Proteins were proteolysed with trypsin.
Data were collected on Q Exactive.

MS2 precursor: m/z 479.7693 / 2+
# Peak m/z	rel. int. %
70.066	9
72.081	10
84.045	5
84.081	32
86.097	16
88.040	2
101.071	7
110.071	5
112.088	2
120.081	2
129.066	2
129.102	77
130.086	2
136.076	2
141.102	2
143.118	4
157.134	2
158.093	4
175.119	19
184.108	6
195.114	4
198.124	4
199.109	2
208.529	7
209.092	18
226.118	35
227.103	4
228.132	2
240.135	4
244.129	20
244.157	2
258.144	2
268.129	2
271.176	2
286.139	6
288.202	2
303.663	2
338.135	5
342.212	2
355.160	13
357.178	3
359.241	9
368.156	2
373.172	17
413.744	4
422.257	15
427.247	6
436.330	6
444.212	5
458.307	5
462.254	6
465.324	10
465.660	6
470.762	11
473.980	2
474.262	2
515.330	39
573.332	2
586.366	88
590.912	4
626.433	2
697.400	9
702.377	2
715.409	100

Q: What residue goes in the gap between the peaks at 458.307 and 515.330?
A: Delta = 57.023; match: glycine (G) (residue mass 57.021).

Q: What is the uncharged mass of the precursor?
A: Evaluating 2 × (m/z − 1.00728) gives 957.524 Da.

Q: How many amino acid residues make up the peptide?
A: It contains 9 residues.

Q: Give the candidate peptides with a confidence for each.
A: DKEAGVALR [0.99]

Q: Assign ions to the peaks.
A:
y1: 175.119
y2: 288.202
y3: 359.241
y4: 458.307
y5: 515.330
y6: 586.366
y7: 715.409
y8 2+: 422.257
b2: 244.129
b3: 373.172
b4: 444.212
y1-NH3: 158.093
y2-NH3: 271.176
y3-NH3: 342.212
y7-H2O: 697.400
y8-NH3 2+: 413.744
b2-H2O: 226.118
b2-NH3: 227.103
b3-H2O: 355.160
a1: 88.040
prec-H2O 2+: 470.762
int. AG-CO: 101.071
int. AG: 129.066
int. AGV: 228.132
int. KE-H2O: 240.135
int. KE: 258.144
int. EAGV: 357.178
immonium V: 72.081
immonium E-H2O: 84.045
immonium K-NH3: 84.081
immonium L/I: 86.097
immonium R-NH3: 112.088

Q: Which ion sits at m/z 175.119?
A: The signal at m/z 175.119 corresponds to y1, namely the last residue (R), charge 1+.

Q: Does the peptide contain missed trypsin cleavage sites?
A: 1, on the C-terminal side of K2.

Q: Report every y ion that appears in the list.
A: y1, y2, y3, y4, y5, y6, y7 and y8.

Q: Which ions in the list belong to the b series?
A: b2, b3 and b4.